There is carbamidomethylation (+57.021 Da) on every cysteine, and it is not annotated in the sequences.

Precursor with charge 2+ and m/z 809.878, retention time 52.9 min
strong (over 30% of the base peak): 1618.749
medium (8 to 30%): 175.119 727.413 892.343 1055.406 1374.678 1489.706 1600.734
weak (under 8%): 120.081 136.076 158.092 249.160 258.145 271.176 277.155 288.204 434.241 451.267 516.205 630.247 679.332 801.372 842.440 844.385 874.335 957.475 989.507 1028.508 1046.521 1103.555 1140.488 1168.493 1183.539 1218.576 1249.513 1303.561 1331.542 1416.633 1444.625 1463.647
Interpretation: EDRDNFDYIYLR, 0.99
Modified residues: none; Theoretical neutral mass: 1617.7423 Da; Intensity explained: 86%; Bond coverage: 11 of 11; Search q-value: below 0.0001; Residues the ladder does not order: none
Peak annotations: 175.119: y1 +R, 288.204: y2 +L, 451.267: y3 +Y, 727.413: y5 +YI, 842.440: y6 +D, 989.507: y7 +F, 1103.555: y8 +N, 1218.576: y9 +D, 1374.678: y10 +R, 1489.706: y11 +D, 516.205: b4, 630.247: b5 +N, 892.343: b7 +FD, 1055.406: b8 +Y, 1168.493: b9 +I, 1331.542: b10 +Y, 1444.625: b11 +L, 158.092: y1-17, 271.176: y2-17, 434.241: y3-17, 679.332: y10-17^2, 874.335: b7-18, 1140.488: a9, 1303.561: a10, 1416.633: a11, 801.372: parent-17^2, 1618.749: parent, 249.160: internal YI-28, 277.155: internal YI, 120.081: imm F, 136.076: imm Y

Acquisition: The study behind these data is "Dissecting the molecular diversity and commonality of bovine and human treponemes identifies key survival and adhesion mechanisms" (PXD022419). The protease here was trypsin. The data come from Q Exactive.